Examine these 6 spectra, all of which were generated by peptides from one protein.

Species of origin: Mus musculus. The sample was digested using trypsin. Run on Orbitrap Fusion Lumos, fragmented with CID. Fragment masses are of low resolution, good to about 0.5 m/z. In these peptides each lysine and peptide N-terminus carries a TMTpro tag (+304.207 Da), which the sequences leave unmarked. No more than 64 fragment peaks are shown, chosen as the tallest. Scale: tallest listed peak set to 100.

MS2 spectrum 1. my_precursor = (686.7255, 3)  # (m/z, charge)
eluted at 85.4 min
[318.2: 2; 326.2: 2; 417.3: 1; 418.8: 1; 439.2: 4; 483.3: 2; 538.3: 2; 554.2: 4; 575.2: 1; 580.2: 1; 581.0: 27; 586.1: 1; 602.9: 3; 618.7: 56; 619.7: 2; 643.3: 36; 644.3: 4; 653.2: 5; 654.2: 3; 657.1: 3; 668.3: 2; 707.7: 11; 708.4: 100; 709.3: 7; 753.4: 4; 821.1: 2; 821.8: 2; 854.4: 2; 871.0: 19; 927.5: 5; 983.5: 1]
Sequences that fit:
#1 TFTVTEKPEVIDA (99%)
Annotated peaks:
- 318.2: y3
- 483.3: b6-H2O²⁺
- 538.3: y7²⁺
- 602.9: y8²⁺
- 643.3: y6
- 653.2: y9²⁺
- 708.4: b7²⁺
- 854.4: b5
- 871.0: b10²⁺
- 927.5: b11²⁺
- 983.5: b6

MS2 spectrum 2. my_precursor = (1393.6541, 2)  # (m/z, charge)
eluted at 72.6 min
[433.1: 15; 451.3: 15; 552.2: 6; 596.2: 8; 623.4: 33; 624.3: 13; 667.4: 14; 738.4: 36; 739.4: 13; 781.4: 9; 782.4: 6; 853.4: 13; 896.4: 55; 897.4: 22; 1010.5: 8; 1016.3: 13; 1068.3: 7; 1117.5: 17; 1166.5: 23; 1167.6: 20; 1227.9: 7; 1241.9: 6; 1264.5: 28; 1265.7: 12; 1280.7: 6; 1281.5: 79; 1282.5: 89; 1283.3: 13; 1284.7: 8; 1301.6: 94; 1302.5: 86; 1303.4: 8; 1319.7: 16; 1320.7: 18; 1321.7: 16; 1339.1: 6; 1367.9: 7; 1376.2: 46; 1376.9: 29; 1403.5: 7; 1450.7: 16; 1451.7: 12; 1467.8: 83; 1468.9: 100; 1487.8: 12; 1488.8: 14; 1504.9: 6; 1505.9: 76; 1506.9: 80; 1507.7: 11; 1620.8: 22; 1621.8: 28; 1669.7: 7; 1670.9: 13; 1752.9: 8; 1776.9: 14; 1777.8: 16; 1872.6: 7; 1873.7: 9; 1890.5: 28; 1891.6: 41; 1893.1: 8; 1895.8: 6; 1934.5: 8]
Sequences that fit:
#1 QYANDNGVDGEW(ox)TYDDATK (90%)
Annotated peaks:
- 433.1: b1
- 451.3: y1
- 552.2: y2
- 596.2: b2
- 623.4: y3
- 624.3: y3 13C
- 667.4: b3
- 738.4: y4
- 739.4: y4 13C
- 781.4: b4
- 853.4: y5
- 896.4: b5
- 897.4: b5 13C
- 1010.5: b6
- 1016.3: y6
- 1117.5: y7
- 1166.5: b8
- 1167.6: b8 13C
- 1264.5: b9-NH3
- 1281.5: b9
- 1301.6: y8-H2O
- 1302.5: y8-H2O 13C
- 1319.7: y8
- 1320.7: b10-H2O
- 1321.7: b10-H2O 13C
- 1450.7: b11-NH3
- 1451.7: b11-NH3 13C
- 1467.8: b11
- 1487.8: y10-H2O
- 1488.8: y10-NH3
- 1505.9: y10
- 1506.9: y10 13C
- 1620.8: y11
- 1621.8: y11 13C
- 1669.7: b12
- 1752.9: b13-H2O
- 1776.9: y13
- 1777.8: y13 13C

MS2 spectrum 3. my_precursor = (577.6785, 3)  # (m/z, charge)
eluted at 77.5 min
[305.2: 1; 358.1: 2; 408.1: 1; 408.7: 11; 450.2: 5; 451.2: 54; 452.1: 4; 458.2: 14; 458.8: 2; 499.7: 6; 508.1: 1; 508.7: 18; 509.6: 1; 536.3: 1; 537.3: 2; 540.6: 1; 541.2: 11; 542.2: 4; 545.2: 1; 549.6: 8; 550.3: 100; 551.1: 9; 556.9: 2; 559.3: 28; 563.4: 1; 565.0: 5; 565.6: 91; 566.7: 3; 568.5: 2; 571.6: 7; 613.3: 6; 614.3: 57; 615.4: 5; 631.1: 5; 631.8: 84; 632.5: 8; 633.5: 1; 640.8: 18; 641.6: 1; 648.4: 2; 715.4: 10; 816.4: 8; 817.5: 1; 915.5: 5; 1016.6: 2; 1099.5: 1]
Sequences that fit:
#1 ELTPAVTTYK (99%)
Annotated peaks:
- 408.7: b5²⁺ or y4²⁺
- 451.2: y1
- 452.1: y1 13C
- 458.2: y5²⁺ or b6²⁺
- 499.7: b7-H2O²⁺
- 508.7: b7²⁺
- 550.3: b8-H2O²⁺
- 559.3: b8²⁺
- 571.6: parent-H2O³⁺
- 614.3: y2
- 615.4: y2 13C
- 631.8: b9-H2O²⁺
- 648.4: b3
- 715.4: y3
- 816.4: y4 or b5
- 1016.6: b7

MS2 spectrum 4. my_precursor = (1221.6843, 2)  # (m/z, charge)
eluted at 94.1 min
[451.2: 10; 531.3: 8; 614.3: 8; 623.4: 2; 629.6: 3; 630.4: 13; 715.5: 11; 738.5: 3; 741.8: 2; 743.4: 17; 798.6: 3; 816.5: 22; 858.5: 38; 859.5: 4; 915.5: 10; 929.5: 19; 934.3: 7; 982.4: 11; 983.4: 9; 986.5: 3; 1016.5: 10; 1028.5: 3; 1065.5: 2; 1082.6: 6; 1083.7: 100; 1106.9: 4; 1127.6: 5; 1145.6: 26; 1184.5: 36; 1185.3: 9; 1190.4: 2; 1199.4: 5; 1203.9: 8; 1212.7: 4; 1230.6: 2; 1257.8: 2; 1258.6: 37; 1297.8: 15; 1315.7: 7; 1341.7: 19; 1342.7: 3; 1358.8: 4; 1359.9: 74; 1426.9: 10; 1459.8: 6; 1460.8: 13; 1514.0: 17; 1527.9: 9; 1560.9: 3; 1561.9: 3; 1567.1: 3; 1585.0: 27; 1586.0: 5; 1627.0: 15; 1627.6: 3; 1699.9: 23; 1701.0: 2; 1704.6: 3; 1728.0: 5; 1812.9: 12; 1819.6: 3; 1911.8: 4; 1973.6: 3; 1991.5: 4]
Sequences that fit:
#1 PEVIDASELTPAVTTYK (99%)
Annotated peaks:
- 451.2: y1
- 531.3: b2
- 614.3: y2
- 630.4: b3
- 715.5: y3 or a4
- 743.4: b4
- 798.6: y4-H2O
- 816.5: y4
- 858.5: b5
- 859.5: b5 13C
- 915.5: y5
- 929.5: b6
- 986.5: y6
- 1016.5: b7
- 1065.5: y7-H2O
- 1083.7: y7
- 1127.6: b8-H2O
- 1145.6: b8
- 1184.5: y8
- 1212.7: parent-H2O²⁺
- 1258.6: b9
- 1297.8: y9
- 1341.7: b10-H2O
- 1342.7: b10-H2O 13C
- 1359.9: b10
- 1426.9: y10
- 1514.0: y11
- 1527.9: b12
- 1567.1: y12-H2O
- 1585.0: y12
- 1586.0: y12 13C
- 1627.0: b13
- 1699.9: y13
- 1701.0: y13 13C
- 1728.0: b14
- 1812.9: y14

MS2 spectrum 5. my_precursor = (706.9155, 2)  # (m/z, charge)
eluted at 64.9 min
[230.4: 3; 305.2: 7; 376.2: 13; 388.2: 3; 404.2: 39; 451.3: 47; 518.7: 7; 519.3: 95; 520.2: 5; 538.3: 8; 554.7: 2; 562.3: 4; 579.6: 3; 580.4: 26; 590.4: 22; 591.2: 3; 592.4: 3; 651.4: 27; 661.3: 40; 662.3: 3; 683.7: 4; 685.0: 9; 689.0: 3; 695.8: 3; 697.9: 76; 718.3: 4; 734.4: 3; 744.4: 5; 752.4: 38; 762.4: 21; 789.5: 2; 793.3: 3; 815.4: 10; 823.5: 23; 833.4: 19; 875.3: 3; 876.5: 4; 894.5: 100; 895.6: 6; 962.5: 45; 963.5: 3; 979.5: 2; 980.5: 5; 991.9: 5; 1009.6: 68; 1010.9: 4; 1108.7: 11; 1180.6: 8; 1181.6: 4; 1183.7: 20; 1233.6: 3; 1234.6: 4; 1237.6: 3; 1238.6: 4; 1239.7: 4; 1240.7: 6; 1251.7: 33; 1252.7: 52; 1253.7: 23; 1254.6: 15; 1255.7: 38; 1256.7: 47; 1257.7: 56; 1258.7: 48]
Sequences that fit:
#1 VDAATAEK (99%)
Annotated peaks:
- 376.2: a1
- 404.2: b1
- 451.3: y1
- 519.3: b2
- 520.2: b2 13C
- 580.4: y2
- 590.4: b3
- 591.2: b3 13C
- 651.4: y3
- 661.3: b4
- 662.3: b4 13C
- 697.9: parent-H2O²⁺
- 744.4: b5-H2O
- 752.4: y4
- 762.4: b5
- 815.4: b6-H2O
- 823.5: y5
- 833.4: b6
- 876.5: y6-H2O
- 894.5: y6
- 895.6: y6 13C
- 962.5: b7
- 963.5: b7 13C
- 1009.6: y7

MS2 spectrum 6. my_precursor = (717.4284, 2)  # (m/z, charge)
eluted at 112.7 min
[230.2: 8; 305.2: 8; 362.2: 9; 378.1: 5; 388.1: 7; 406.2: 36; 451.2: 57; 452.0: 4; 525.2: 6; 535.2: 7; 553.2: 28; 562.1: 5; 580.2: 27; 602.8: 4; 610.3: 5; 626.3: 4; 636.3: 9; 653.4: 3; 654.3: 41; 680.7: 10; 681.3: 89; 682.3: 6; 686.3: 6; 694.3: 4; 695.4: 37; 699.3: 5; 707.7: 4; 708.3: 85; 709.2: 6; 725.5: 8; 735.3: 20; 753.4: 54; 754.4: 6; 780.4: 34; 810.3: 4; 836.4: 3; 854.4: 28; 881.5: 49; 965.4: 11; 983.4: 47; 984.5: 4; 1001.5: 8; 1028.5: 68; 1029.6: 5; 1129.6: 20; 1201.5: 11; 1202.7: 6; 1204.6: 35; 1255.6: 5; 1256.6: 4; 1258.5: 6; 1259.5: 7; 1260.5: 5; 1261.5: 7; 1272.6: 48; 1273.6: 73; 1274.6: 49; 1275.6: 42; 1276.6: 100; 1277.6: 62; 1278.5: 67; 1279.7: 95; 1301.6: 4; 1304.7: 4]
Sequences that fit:
#1 TFTVTEK (99%)
Annotated peaks:
- 378.1: a1
- 406.2: b1
- 451.2: y1
- 452.0: y1 13C
- 525.2: a2
- 535.2: b2-H2O
- 553.2: b2
- 580.2: y2
- 626.3: a3
- 636.3: b3-H2O
- 654.3: b3
- 681.3: y3
- 682.3: y3 13C
- 708.3: parent-H2O²⁺
- 735.3: b4-H2O
- 753.4: b4
- 754.4: b4 13C
- 780.4: y4
- 836.4: b5-H2O
- 854.4: b5
- 881.5: y5
- 965.4: b6-H2O
- 983.4: b6
- 984.5: b6 13C
- 1028.5: y6
- 1029.6: y6 13C

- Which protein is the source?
  Immunoglobulin G-binding protein G (spg, P06654, Streptococcus sp.).

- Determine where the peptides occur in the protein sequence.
  VDAATAEK (247-254), QYANDNGVDGEWTYDDATK (258-276), TFTVTEK (277-283), TFTVTEKPEVIDA (277-289), PEVIDASELTPAVTTYK (284-300), ELTPAVTTYK (291-300).

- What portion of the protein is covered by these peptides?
  A total of 51 of 448 residues (11%).